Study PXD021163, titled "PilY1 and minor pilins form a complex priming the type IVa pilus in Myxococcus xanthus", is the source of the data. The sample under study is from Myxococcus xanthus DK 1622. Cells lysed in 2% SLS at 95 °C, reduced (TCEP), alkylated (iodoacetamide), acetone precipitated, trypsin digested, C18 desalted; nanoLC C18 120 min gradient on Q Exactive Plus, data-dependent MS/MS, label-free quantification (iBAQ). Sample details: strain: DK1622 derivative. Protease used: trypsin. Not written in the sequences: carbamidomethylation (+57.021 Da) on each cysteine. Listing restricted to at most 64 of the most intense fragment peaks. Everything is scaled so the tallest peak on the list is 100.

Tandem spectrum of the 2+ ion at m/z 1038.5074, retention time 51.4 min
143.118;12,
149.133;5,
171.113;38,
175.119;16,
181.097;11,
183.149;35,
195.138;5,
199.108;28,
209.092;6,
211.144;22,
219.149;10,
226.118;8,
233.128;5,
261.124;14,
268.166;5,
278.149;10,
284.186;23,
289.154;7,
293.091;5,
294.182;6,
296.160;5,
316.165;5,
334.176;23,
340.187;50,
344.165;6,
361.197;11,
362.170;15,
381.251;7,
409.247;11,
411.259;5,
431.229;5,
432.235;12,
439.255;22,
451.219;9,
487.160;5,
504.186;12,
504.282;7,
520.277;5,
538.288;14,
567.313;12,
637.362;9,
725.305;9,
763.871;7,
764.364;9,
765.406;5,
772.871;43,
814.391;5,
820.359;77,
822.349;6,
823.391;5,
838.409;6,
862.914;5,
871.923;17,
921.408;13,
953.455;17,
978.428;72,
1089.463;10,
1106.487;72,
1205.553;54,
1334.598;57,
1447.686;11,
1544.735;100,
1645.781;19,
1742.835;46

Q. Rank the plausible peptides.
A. GIYPTPIEVQGTPCMAWR
Confidence: 99%

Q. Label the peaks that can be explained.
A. a2 at 143.118, b2 at 171.113, y1 at 175.119, int. PT-H2O at 181.097, int. PI-CO at 183.149, int. PT at 199.108, int. PI at 211.144, int. YP-CO at 233.128, int. YP at 261.124, int. PTP-H2O at 278.149, int. PTP at 296.160, b3-H2O at 316.165, b3 at 334.176, int. PIE at 340.187, y2 at 361.197, int. YPT at 362.170, int. PTPI at 409.247, b4 at 431.229, y3 at 432.235, int. PIEV at 439.255, int. PTPIE at 538.288, int. PIEVQ at 567.313, y13-H2O^2 at 763.871, y13-NH3^2 at 764.364, y13^2 at 772.871, y14-H2O^2 at 814.391, y6 at 820.359, y14^2 at 823.391, y15-H2O^2 at 862.914, y15^2 at 871.923, y7 at 921.408, y16^2 at 953.455, y8 at 978.428, y9-NH3 at 1089.463, y9 at 1106.487, y10 at 1205.553, y11 at 1334.598, y12 at 1447.686, y13 at 1544.735, y14 at 1645.781, y15 at 1742.835

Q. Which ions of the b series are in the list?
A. b2, b3 and b4.

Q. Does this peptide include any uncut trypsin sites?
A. None were missed.